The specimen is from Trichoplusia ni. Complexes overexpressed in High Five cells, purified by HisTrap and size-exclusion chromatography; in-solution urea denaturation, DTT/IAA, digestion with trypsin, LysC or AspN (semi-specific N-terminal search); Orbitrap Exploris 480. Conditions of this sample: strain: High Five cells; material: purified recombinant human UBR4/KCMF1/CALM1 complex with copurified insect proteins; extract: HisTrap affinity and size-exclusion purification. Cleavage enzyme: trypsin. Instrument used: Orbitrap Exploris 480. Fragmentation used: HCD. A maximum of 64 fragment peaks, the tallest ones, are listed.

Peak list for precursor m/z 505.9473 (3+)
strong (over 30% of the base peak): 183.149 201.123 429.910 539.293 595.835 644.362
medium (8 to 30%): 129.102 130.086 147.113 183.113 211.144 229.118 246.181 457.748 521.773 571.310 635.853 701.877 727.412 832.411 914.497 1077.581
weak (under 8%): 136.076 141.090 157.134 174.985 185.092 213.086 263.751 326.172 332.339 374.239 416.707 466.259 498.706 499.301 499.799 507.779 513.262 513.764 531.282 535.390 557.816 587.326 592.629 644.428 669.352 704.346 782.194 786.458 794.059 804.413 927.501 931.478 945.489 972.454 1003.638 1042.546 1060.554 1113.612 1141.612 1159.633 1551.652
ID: IDPIYQRQQQVK
How sure: 0.99
PTMs: none
Formula: C67H110N20O20
Precursor error: -0.3 ppm
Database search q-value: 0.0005
Residues the ladder does not order: Y5-Q6, R7-Q9
Marked peaks: y10^2 (644.362) | y8^2 (539.293) | internal-PI-28 (183.149) | y9^2 (595.835) | a2 (201.123) | y10^3 (429.910) | b2 (229.118) | y8 (1077.581) | y1 (147.113) | y11^2 (701.877) | y1-18 (129.102) | internal-PI (211.144) | y1-17 (130.086) | y2 (246.181) | y10-17^2 (635.853) | b3 (326.172) | y3 (374.239) | y6 (786.458) | internal-DP (213.086) | immonium Y (136.076) | internal-DP-28 (185.092) | y9-17^2 (587.326) | y8-17 (1060.554)